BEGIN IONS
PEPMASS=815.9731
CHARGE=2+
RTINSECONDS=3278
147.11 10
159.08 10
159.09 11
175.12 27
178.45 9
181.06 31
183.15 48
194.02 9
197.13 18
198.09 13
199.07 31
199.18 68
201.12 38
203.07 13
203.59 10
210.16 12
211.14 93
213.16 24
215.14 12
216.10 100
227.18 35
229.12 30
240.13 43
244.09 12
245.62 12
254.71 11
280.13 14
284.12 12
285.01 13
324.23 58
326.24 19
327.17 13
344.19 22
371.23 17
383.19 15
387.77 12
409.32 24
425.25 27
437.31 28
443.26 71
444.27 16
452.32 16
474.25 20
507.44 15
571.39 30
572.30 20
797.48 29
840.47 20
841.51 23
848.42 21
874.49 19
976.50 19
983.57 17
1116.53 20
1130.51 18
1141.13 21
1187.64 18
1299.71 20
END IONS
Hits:
  SQKVEFEKPLILLS (0.99)
Modified residues: none | Elemental formula: C76H127N17O22 | Monoisotopic mass: 1629.9342 Da | Intensity explained: 35% | Cleavages seen: 7 of 13 | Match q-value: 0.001 | From protein: Heat shock protein 60 (MMYC01_201385, A0A175WCI9) | Protein positions: 236-249 | Protein's organism: Madurella mycetomatis | Precursor neutral mass: 1629.932 Da | Specificity: one end was not made by the enzyme | Stretches of unproven order: S1-Q2, F6-E7, P9-I11, L12-S14
Annotated peaks: 198.09: b2-H2O; 199.07: b2-NH3; 201.12: y2-H2O; 216.10: b2; 324.23: internal PLI; 327.17: b3-NH3; 344.19: b3; 425.25: b4-H2O; 437.31: internal PLIL; 443.26: b4; 452.32: internal KPLI; 572.30: b5; 848.42: b7; 976.50: b8; 1299.71: b11

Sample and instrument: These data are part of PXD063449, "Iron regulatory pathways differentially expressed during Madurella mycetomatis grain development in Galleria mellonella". Sample organism: Madurella mycetomatis. Digestion protease: trypsin. The fragmentation method was HCD, and the measurements were made on Q Exactive.